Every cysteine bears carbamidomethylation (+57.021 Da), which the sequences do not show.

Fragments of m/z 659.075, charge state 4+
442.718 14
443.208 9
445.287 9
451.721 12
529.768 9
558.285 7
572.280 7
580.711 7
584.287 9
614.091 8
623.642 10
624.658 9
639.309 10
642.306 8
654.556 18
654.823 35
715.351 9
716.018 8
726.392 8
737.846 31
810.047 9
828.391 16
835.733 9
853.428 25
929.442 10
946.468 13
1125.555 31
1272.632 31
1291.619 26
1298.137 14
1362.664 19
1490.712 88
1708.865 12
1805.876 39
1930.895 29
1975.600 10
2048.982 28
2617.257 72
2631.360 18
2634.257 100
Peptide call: KPFDPENTK[hydroxyisobutyryl]QAEFHVDESTTVK
Estimated probability: 40%
Marked peaks: y13 (1490.712) | y15 (1805.876) | p-17(4+) (654.823) | b9-18 (1125.555) | y17 (2048.982) | y11 (1291.619) | y12 (1362.664) | b7 (828.391) | b8 (929.442) | y21(3+) (835.733) | y18(3+) (716.018) | b9(2+) (572.280)

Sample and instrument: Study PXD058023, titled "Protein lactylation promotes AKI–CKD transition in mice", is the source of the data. organism=Mus musculus. Experimental condition: material: kidney. Proteins were digested with trypsin. Mass spectrometer used: timsTOF Pro. Fragment m/z values are singly charged equivalents where a charge could be assigned, and as recorded otherwise.